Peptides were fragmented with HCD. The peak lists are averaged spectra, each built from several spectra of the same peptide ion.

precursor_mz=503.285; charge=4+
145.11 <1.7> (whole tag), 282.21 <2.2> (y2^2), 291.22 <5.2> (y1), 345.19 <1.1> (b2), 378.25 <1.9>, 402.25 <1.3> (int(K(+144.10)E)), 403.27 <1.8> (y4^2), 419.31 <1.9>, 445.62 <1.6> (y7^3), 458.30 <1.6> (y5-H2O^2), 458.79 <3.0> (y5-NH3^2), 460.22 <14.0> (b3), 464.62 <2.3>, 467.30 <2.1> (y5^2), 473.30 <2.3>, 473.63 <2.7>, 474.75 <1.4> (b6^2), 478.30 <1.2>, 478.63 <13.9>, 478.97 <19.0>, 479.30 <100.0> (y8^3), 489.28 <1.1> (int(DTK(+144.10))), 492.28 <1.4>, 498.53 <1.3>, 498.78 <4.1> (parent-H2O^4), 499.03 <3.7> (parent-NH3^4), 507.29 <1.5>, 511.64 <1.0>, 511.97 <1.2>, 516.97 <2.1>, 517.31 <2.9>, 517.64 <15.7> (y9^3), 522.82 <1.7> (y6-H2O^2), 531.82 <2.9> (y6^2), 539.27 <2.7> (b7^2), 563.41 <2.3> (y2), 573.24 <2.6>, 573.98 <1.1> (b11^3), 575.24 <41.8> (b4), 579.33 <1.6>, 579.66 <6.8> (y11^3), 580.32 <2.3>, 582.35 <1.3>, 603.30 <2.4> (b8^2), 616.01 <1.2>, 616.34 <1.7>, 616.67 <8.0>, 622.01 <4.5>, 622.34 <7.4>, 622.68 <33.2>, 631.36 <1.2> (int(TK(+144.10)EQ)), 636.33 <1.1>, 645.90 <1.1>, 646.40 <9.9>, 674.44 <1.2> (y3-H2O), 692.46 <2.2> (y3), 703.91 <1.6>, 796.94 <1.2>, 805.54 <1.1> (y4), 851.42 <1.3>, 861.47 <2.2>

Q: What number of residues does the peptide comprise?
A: The peptide has 12 residues.

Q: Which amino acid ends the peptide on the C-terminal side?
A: That is lysine (K).

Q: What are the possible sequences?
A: (+144.10)-EADDTK(+144.10)EQIEK(+144.10)K(+144.10) [99%]

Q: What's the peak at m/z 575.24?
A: The ion b4 gives the peak at m/z 575.24; it corresponds to the first 4 residues (EADD), charge 1+.

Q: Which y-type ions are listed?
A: y1, y2, y3, y4, y5, y6, y7, y8, y9 and y11.